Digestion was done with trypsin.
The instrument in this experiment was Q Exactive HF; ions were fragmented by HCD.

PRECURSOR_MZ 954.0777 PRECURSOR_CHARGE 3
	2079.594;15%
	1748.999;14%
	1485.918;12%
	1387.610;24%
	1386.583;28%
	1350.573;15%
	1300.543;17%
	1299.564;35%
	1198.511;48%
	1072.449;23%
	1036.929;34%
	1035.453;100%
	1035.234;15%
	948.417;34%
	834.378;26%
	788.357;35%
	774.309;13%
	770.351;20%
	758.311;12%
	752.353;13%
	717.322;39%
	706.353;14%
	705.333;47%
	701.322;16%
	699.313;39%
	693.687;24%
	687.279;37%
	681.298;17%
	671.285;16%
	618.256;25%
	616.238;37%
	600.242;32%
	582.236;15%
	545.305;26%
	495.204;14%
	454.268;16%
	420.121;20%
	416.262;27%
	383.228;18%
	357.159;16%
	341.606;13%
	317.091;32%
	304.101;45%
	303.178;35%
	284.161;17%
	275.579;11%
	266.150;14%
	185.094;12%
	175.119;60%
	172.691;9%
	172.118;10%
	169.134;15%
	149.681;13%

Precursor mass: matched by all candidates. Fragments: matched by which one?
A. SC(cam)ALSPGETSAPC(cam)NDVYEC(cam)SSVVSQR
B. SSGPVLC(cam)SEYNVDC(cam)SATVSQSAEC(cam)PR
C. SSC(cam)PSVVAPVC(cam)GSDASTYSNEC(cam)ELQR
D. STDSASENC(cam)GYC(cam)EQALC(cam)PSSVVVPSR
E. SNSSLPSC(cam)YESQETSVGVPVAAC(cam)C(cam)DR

C, that is, SSC(cam)PSVVAPVC(cam)GSDASTYSNEC(cam)ELQR. Matches among the b and y ions: 2 for A, 4 for B, 16 for C, 1 for D and 2 for E.

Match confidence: confident
Fragment matches: 175.12 (y1) | 303.18 (y2) | 416.26 (y3) | 545.31 (y4) | 705.33 (y5) | 834.38 (y6) | 948.42 (y7) | 1035.45 (y8) | 1198.51 (y9) | 1299.56 (y10) | 1386.58 (y11) | 1036.93 (y18++) | 1072.45 (y19++) | 618.26 (b6) | 717.32 (b7) | 788.36 (b8) | 317.09 (b3-H2O) | 600.24 (b6-H2O) | 699.31 (b7-H2O) | 770.35 (b8-H2O) | 266.15 (int PSV-H2O) | 284.16 (int PSV) | 357.16 (int PVC(cam)) | 383.23 (int PSVV) | 420.12 (int C(cam)GSD) | 454.27 (int PSVVA) | 616.24 (int PVC(cam)GSD)